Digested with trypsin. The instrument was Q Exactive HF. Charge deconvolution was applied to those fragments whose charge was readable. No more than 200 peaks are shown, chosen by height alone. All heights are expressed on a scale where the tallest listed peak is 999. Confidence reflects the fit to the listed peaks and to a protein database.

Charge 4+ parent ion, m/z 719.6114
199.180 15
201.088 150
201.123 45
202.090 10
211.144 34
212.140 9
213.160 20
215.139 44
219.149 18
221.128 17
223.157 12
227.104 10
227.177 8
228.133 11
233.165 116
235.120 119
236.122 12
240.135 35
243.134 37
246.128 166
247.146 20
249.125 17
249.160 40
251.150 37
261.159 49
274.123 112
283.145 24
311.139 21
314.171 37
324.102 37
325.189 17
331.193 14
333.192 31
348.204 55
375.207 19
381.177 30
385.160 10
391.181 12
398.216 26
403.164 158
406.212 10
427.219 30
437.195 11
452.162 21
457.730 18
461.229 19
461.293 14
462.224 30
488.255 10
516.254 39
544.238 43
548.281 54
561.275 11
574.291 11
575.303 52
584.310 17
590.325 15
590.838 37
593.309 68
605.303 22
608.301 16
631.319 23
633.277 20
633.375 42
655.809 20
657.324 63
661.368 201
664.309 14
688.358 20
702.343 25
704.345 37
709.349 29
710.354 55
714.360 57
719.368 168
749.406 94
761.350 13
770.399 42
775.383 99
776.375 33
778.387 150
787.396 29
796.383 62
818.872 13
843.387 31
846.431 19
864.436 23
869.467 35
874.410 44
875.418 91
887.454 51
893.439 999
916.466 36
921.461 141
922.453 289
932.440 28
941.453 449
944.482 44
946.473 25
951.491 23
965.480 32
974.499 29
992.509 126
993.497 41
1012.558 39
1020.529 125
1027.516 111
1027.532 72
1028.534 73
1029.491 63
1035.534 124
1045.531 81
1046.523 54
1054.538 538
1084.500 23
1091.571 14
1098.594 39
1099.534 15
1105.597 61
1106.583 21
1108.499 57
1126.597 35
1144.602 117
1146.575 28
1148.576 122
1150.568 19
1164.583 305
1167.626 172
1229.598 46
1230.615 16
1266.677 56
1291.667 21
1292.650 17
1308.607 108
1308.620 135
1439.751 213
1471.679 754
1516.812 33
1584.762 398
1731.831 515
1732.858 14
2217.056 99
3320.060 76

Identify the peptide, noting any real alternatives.
AELPHLPEGTVFIYC[Carbamidomethyl]QVGDRPYWK
Reliability: very high, 99%
Could also be: none in contention

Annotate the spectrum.
m/z 201.088: b2
m/z 202.090: b2 M+1
m/z 314.171: b3
m/z 333.192: y2
m/z 348.204: LPH internal
m/z 375.207: y5²⁺
m/z 452.162: YC[Carbamidomethyl]Q internal
m/z 461.229: y7²⁺
m/z 548.281: b5
m/z 593.309: y4
m/z 631.319: PHLPEG internal
m/z 633.375: a6
m/z 661.368: b6
m/z 749.406: y5
m/z 846.431: y6-H2O
m/z 864.436: y6
m/z 887.454: b8
m/z 921.461: y7
m/z 944.482: b9
m/z 1020.529: y8
m/z 1027.516: b10-H2O
m/z 1045.531: b10
m/z 1099.534: y18-NH3²⁺
m/z 1126.597: b11-H2O
m/z 1144.602: b11
m/z 1148.576: y9
m/z 1164.583: y19²⁺
m/z 1291.667: b12
m/z 1308.620: y10
m/z 1471.679: y11
m/z 1584.762: y12
m/z 1731.831: y13

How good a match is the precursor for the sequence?
Calculated m/z 719.6114 implies an error of +0.1 ppm.

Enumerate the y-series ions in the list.
y2, y4, y5, y6, y7, y8, y9, y10, y11, y12, y13 and y19.